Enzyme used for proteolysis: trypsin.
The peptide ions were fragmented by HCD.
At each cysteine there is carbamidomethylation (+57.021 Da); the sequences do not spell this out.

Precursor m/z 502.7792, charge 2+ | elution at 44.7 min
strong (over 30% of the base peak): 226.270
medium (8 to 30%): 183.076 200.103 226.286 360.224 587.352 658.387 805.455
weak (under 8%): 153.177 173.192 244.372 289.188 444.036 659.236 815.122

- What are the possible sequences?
  AQFANIAAAK - very strong

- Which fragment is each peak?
    183.076 b2-NH3
  200.103 b2
  289.188 y3
  360.224 y4
  587.352 y6
  658.387 y7
  805.455 y8

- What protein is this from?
  T-complex protein 1 subunit gamma (CHLRE_10g443250v5, A8II42, Chlamydomonas reinhardtii), residues 20 to 29.

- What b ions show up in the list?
  b2.

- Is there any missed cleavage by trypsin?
  Missed cleavages: none.